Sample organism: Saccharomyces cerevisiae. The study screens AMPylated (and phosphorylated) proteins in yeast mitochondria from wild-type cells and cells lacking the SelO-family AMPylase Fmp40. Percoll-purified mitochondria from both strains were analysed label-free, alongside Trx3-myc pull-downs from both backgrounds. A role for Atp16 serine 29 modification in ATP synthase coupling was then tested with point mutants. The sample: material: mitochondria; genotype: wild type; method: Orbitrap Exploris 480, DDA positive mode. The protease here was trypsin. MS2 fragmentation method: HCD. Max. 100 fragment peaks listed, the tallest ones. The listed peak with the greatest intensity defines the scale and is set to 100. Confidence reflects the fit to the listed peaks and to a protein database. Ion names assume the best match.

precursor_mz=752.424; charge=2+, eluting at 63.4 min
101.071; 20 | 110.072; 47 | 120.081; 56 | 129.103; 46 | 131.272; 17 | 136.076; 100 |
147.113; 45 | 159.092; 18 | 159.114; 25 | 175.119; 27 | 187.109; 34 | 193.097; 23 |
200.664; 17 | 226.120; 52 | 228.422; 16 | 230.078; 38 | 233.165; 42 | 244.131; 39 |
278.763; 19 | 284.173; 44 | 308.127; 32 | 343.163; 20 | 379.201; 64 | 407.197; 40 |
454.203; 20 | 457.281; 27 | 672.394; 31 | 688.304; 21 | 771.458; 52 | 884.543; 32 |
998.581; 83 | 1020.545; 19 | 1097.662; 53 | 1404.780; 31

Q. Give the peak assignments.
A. 136.076 (Imm-Y), 998.581 (y8), 379.201 (a4), 120.081 (Imm-F), 1097.662 (y9), 226.120 (b3-H2O), 771.458 (y6), 110.072 (Imm-H), 129.103 (y1-H2O), 147.113 (y1), 284.173 (y2), 407.197 (b4), 244.131 (b3), 187.109 (b2), 308.127 (int. SGY), 884.543 (y7), 672.394 (y5), 1404.780 (y12), 159.114 (a2), 101.071 (Imm-Q)

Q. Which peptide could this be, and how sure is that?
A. VSGYVNIVQFLHK
Match confidence: very strong
Close rivals: none close

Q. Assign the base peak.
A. The peak at m/z 136.076 belongs to Imm-Y, i.e. the immonium ion of tyrosine.